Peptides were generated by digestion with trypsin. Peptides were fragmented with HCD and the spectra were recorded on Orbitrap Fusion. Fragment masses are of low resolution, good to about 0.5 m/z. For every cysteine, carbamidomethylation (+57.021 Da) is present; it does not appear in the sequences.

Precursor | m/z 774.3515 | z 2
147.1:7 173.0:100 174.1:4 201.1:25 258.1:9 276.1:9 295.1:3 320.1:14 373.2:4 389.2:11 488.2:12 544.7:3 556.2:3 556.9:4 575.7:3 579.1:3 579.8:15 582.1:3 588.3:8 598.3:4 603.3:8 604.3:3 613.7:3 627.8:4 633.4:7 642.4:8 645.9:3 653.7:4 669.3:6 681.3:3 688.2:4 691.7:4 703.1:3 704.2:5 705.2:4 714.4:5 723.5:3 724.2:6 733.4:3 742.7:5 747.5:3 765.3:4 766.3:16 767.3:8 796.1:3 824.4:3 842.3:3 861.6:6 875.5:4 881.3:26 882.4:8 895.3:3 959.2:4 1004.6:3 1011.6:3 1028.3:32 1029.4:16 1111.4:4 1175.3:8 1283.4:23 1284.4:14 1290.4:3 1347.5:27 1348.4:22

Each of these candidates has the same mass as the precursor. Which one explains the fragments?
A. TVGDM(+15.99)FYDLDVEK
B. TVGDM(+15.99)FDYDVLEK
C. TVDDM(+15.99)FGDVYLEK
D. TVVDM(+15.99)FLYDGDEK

Choice B, TVGDM(+15.99)FDYDVLEK. The matched b and y ions number 14 for A, 17 for B, 7 for C and 5 for D.

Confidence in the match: near certain, 99%
Fragment annotation:
mz,ion
147.1,y1
173.0,a2
201.1,b2
258.1,b3
276.1,y2
373.2,b4
389.2,y3
488.2,y4
588.3,y9++
603.3,y5
604.3,y5 M+1
766.3,y6
767.3,y6 M+1
881.3,y7
882.4,y7 M+1
1028.3,y8
1029.4,y8 M+1
1290.4,y10
1347.5,y11
1348.4,y11 M+1